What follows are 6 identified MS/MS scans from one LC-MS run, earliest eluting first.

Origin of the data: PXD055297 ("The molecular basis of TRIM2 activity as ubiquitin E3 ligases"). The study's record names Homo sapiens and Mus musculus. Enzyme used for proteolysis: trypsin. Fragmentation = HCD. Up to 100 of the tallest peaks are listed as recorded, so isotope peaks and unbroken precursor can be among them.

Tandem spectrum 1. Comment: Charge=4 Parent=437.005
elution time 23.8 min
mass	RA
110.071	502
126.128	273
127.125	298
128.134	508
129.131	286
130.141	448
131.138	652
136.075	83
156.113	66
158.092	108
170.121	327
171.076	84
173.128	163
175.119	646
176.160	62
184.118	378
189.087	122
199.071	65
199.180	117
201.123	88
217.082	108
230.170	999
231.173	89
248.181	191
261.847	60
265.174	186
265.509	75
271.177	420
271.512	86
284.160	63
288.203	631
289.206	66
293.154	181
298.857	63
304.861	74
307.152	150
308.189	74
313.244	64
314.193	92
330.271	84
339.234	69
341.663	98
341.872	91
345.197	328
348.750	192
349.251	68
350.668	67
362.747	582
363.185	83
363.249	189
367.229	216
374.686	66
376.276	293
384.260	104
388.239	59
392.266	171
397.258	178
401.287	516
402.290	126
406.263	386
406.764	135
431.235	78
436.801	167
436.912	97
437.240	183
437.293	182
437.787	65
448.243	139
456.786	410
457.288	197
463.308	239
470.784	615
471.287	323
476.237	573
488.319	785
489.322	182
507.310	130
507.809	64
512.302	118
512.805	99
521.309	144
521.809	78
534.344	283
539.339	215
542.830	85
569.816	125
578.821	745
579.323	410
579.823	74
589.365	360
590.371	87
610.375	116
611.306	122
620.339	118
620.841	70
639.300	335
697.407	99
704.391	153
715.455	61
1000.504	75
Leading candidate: (+229.16)-HK(+229.16)SETDTSLIR (0.99)
Explained peaks: 175.119: y1, 288.203: y2, 401.287: y3, 488.319: y4, 589.365: y5, 704.391: y6, 367.229: b1, 184.118: b1^2+, 362.747: b2^2+, 406.263: b3^2+, 271.177: b3^3+, 470.784: b4^2+, 314.193: b4^3+, 521.309: b5^2+, 578.821: b6^2+, 158.092: y1-17, 384.260: y3-17, 397.258: b3-18^2+, 512.302: b5-18^2+, 569.816: b6-18^2+, 620.339: b7-18^2+, 339.234: a1, 171.076: int TS-18, 173.128: int SL-28, 189.087: int TS, 199.071: int SE-18, 201.123: int SL, 217.082: int SE, 110.071: Imm-H, 230.170: cleaved tag, 126.128: reporter, 127.125: reporter, 128.134: reporter, 129.131: reporter, 130.141: reporter, 131.138: reporter, 231.173: cleaved tag isotope, 271.512: b3^3+ isotope, 289.206: y2 isotope, 363.249: b2^2+ isotope, 402.290: y3 isotope, 406.764: b3^2+ isotope, 471.287: b4^2+ isotope, 489.322: y4 isotope, 512.805: b5-18^2+ isotope, 521.809: b5^2+ isotope, 579.323: b6^2+ isotope, 579.823: b6^2+ 2nd isotope, 590.371: y5 isotope, 620.841: b7-18^2+ isotope

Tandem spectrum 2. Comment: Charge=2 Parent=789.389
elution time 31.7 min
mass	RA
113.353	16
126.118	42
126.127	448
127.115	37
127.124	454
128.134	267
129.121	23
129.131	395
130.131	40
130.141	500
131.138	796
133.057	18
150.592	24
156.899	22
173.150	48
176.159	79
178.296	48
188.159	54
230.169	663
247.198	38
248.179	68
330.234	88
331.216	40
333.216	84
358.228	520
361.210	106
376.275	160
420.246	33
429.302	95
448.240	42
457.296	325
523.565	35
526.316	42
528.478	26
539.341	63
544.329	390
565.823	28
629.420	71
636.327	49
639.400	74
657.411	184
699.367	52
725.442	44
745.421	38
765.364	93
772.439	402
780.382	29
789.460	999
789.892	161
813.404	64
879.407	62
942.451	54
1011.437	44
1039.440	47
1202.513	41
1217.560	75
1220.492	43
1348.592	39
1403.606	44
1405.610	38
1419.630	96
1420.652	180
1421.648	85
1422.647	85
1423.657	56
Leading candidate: (+229.16)-MSSTENC(+57.02)YK(+229.16) (0.99)
Protein match: Gamma-tubulin complex component 3 (Tubgcp3, P58854)
Explained peaks: 376.275: y1, 539.341: y2, 699.367: y3, 813.404: y4, 942.451: y5, 1217.560: y8, 361.210: b1, 448.240: b2, 636.327: b4, 765.364: b5, 879.407: b6, 1039.440: b7, 1202.513: b8, 333.216: a1, 420.246: a2, 1011.437: a7, 780.382: precursor-18^2+, 230.169: cleaved tag, 126.118: reporter, 126.127: reporter, 127.124: reporter, 128.134: reporter, 129.131: reporter, 130.131: reporter, 130.141: reporter, 131.138: reporter

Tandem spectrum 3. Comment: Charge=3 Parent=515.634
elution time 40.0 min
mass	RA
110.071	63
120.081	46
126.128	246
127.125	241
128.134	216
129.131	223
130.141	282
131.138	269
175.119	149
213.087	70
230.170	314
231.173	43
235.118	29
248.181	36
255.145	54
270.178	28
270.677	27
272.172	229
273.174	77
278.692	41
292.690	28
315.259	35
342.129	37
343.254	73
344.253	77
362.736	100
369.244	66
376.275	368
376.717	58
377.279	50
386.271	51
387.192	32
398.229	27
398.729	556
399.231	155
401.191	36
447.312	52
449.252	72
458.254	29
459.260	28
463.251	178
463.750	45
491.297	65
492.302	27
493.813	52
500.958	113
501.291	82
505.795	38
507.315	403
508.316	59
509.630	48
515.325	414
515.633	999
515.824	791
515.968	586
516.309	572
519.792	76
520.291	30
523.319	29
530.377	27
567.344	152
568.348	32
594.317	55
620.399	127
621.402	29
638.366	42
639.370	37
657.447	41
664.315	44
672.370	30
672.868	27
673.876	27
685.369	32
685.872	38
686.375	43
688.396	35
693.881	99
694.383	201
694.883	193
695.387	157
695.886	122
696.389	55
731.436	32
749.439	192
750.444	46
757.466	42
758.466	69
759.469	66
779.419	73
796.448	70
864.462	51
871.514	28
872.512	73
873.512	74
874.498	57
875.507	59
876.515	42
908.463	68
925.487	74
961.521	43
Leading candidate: (+229.16)-RPTPDELMK(+229.16) (0.99)
Protein match: TBC domain-containing protein kinase-like protein (Tbck, Q8BM85)
Explained peaks: 376.275: y1, 507.315: y2, 620.399: y3, 749.439: y4, 864.462: y5, 961.521: y6, 386.271: b1, 292.690: b3^2+, 796.448: b5, 398.729: b5^2+, 925.487: b6, 463.251: b6^2+, 519.792: b7^2+, 731.436: y4-18, 567.344: b3-17, 779.419: b5-17, 908.463: b6-17, 509.630: precursor-18^3+, 515.633: precursor^3+, 213.087: int PD, 342.129: int PDE, 230.170: cleaved tag, 126.128: reporter, 127.125: reporter, 128.134: reporter, 129.131: reporter, 130.141: reporter, 131.138: reporter, 231.173: cleaved tag isotope, 377.279: y1 isotope, 399.231: b5^2+ isotope, 463.750: b6^2+ isotope, 508.316: y2 isotope, 515.968: precursor^3+ isotope, 520.291: b7^2+ isotope, 568.348: b3-17 isotope, 621.402: y3 isotope, 750.444: y4 isotope

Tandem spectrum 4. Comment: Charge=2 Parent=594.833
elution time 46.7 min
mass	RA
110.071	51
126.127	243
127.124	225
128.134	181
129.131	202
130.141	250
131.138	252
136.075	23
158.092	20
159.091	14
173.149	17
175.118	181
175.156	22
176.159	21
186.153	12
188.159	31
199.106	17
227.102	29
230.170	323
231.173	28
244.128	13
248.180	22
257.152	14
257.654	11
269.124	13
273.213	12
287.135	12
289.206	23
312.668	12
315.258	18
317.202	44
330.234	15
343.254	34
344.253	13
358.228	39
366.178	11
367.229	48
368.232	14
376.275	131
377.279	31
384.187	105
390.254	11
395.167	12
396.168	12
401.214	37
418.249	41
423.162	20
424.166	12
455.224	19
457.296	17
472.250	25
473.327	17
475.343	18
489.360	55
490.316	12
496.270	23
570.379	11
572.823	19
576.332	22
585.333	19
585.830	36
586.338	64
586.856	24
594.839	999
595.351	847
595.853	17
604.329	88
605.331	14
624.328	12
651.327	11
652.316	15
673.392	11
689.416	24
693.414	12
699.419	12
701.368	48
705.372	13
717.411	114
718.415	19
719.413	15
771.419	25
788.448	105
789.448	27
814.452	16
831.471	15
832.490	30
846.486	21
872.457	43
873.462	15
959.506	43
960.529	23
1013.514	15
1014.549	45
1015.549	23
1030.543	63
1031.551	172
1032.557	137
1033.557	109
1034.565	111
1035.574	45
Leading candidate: (+229.16)-STWLAPER (0.99)
Protein match: Beta-1,3-galactosyltransferase 6 (B3galt6, Q91Z92)
Explained peaks: 175.118: y1, 401.214: y3, 472.250: y4, 585.333: y5, 771.419: y6, 872.457: y7, 317.202: b1, 418.249: b2, 604.329: b3, 717.411: b4, 788.448: b5, 1014.549: b7, 158.092: y1-17, 287.135: y2-17, 384.187: y3-17, 455.224: y4-17, 289.206: a1, 390.254: a2, 576.332: a3, 689.416: a4, 585.830: precursor-18^2+, 159.091: Imm-W, 230.170: cleaved tag, 126.127: reporter, 127.124: reporter, 128.134: reporter, 129.131: reporter, 130.141: reporter, 131.138: reporter, 231.173: cleaved tag isotope, 605.331: b3 isotope, 718.415: b4 isotope, 719.413: b4 2nd isotope, 789.448: b5 isotope, 873.462: y7 isotope, 1015.549: b7 isotope

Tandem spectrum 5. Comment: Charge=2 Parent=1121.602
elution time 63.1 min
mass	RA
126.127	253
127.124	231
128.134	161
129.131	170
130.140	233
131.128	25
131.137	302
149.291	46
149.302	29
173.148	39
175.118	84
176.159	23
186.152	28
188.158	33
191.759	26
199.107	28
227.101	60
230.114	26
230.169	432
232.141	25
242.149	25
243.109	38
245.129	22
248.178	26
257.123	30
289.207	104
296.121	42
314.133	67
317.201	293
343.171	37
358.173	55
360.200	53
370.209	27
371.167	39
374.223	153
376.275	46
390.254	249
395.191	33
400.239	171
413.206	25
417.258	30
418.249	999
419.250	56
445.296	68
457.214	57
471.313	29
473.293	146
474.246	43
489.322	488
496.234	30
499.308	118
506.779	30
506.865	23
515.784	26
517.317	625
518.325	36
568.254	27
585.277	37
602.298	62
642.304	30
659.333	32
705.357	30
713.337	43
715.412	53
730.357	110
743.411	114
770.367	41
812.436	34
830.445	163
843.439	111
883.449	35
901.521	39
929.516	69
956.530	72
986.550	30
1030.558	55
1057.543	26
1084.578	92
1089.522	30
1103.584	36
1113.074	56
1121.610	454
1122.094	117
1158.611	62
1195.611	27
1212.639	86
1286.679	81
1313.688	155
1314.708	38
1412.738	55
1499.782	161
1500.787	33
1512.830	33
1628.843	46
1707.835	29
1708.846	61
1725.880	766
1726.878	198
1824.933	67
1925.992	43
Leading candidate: (+229.16)-STVPESVTQQILQQNQGR (0.99)
Protein match: Active regulator of SIRT1 (Rps19bp1, Q8C6B9)
Explained peaks: 175.118: y1, 232.141: y2, 360.200: y3, 474.246: y4, 602.298: y5, 730.357: y6, 843.439: y7, 956.530: y8, 1084.578: y9, 1212.639: y10, 1313.688: y11, 1412.738: y12, 1499.782: y13, 1628.843: y14, 1725.880: y15, 1824.933: y16, 1925.992: y17, 317.201: b1, 418.249: b2, 517.317: b3, 743.411: b5, 830.445: b6, 929.516: b7, 1030.558: b8, 1158.611: b9, 1286.679: b10, 1512.830: b12, 343.171: y3-17, 457.214: y4-17, 585.277: y5-17, 713.337: y6-17, 1195.611: y10-17, 1708.846: y15-17, 400.239: b2-18, 499.308: b3-18, 812.436: b6-18, 289.207: a1, 390.254: a2, 489.322: a3, 715.412: a5, 901.521: a7, 1113.074: precursor-17^2+, 199.107: int PE-28, 227.101: int PE, 230.114: int TQ, 242.149: int QI, 243.109: int QN, 257.123: int QQ, 296.121: int PES-18, 314.133: int PES, 358.173: int TQQ, 370.209: int QQI, 371.167: int QQN, 642.304: int PESVTQ, 230.169: cleaved tag, 126.127: reporter, 127.124: reporter, 128.134: reporter, 129.131: reporter, 130.140: reporter, 131.137: reporter, 419.250: b2 isotope, 518.325: b3 isotope, 1500.787: y13 isotope, 1726.878: y15 isotope

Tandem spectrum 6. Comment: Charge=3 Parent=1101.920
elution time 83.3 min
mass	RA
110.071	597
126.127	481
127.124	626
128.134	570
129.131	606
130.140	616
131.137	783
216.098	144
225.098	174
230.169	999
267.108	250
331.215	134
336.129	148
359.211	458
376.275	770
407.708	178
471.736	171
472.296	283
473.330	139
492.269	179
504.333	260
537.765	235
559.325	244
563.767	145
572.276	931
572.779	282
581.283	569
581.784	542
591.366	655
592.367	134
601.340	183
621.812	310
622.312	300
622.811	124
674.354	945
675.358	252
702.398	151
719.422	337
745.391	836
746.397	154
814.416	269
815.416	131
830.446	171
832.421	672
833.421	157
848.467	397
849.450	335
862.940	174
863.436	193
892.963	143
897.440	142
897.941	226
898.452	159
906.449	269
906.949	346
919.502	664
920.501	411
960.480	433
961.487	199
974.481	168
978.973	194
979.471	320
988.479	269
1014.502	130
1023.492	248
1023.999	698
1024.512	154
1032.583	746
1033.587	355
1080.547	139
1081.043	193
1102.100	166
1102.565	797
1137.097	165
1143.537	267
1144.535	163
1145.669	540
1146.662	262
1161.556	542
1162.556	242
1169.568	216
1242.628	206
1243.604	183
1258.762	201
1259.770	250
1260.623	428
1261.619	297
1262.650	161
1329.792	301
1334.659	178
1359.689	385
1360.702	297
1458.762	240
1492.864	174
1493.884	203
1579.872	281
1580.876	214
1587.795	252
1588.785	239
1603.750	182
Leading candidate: (+229.16)-ELSDASQNSVVVEHSYALLLAEQSQK(+229.16) (0.99)
Protein match: Protein TASOR 2 (Tasor2, Q5DTT3)
Explained peaks: 376.275: y1, 504.333: y2, 591.366: y3, 719.422: y4, 848.467: y5, 919.502: y6, 1032.583: y7, 1145.669: y8, 1258.762: y9, 1329.792: y10, 1492.864: y11, 1579.872: y12, 359.211: b1, 472.296: b2, 559.325: b3, 674.354: b4, 745.391: b5, 832.421: b6, 960.480: b7, 1161.556: b9, 1260.623: b10, 1359.689: b11, 1458.762: b12, 1587.795: b13, 862.940: b14^2+, 906.449: b15^2+, 1023.492: b17^2+, 702.398: y4-17, 830.446: y5-18, 814.416: b6-18, 1143.537: b9-18, 1243.604: b10-17, 897.440: b15-18^2+, 897.941: b15-17^2+, 978.973: b16-18^2+, 979.471: b16-17^2+, 1014.502: b17-18^2+, 331.215: a1, 216.098: int SQ, 225.098: int HS, 267.108: int EH, 110.071: Imm-H, 230.169: cleaved tag, 126.127: reporter, 127.124: reporter, 128.134: reporter, 129.131: reporter, 130.140: reporter, 131.137: reporter, 592.367: y3 isotope, 675.358: b4 isotope, 746.397: b5 isotope, 815.416: b6-18 isotope, 833.421: b6 isotope, 863.436: b14^2+ isotope, 906.949: b15^2+ isotope, 920.501: y6 isotope, 961.487: b7 isotope, 1033.587: y7 isotope, 1144.535: b9-18 isotope, 1162.556: b9 isotope, 1259.770: y9 isotope, 1261.619: b10 isotope, 1360.702: b11 isotope, 1580.876: y12 isotope, 1588.785: b13 isotope